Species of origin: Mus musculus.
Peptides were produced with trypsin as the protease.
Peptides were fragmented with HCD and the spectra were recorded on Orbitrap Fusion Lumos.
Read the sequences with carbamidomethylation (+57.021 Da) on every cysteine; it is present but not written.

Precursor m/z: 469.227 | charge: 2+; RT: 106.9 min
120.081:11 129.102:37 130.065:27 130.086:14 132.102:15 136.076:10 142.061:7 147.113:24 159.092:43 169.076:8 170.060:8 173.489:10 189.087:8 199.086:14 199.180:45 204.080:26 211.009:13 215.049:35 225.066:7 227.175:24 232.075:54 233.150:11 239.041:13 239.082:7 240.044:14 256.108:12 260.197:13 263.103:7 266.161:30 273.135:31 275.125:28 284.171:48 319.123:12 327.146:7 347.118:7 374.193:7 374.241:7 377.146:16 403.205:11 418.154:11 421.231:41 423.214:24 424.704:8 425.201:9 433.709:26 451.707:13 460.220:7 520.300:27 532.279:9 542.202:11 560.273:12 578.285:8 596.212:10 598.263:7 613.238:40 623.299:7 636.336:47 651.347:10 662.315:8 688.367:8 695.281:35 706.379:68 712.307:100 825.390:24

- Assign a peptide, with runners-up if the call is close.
  - ACWVHHK (confidence 99%)

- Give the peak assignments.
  {"y1-H2O": 129.102, "y1-NH3": 130.086, "y1": 147.113, "imm. W": 159.092, "a2": 204.080, "b2": 232.075, "y2-H2O": 266.161, "y2": 284.171, "internal-VHH": 374.193, "b3": 418.154, "y3": 421.231, "internal-WVH": 423.214, "y6++": 433.709, "p-H2O++": 460.220, "y4": 520.300, "internal-WVHH": 560.273, "y5": 706.379}